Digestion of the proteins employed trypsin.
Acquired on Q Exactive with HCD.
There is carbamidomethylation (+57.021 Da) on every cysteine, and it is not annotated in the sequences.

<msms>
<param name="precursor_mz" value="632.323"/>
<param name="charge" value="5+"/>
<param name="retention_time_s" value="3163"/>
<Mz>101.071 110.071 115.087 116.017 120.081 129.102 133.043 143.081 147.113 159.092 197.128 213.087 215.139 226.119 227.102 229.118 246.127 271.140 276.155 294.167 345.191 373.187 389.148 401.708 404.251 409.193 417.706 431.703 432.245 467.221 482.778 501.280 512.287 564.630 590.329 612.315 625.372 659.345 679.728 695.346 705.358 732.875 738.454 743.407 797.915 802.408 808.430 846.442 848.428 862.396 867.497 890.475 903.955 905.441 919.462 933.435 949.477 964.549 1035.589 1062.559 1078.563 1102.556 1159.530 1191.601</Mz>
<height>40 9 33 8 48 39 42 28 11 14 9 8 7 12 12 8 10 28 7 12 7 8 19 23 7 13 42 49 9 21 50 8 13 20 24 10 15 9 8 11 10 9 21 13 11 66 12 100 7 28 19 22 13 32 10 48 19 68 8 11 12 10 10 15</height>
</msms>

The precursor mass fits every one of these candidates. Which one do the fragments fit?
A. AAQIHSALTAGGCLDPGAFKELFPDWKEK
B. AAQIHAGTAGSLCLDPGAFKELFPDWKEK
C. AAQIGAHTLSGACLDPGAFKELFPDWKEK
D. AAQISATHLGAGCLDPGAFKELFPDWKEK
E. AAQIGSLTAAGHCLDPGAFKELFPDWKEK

Option C: AAQIGAHTLSGACLDPGAFKELFPDWKEK.

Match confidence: very strong, 99%
Annotation: 846.442 -> y14++ | 802.408 -> y6 | 120.081 -> imm(F) | 133.043 -> imm(C(cam)) | 101.071 -> imm(Q) | 129.102 -> y1-H2O | 115.087 -> a2 | 143.081 -> b2 | 271.140 -> b3 | 590.329 -> y4 | 401.708 -> y6++ | 564.630 -> y14+++ | 949.477 -> y7 | 389.148 -> internal-CLD | 1191.601 -> y9 | 159.092 -> imm(W) | 512.287 -> b6 | 903.955 -> y15++ | 1078.563 -> b12 | 226.119 -> internal-PGA | 147.113 -> y1 | 797.915 -> y13++ | 1062.559 -> y8 | 705.358 -> y5 | 197.128 -> internal-TL-H2O | 110.071 -> imm(H) | 432.245 -> b9++ | 229.118 -> internal-LD | 213.087 -> internal-DP | 373.187 -> internal-PGAF | 501.280 -> internal-PGAFK | 276.155 -> y2 | 404.251 -> y3 | 215.139 -> internal-TL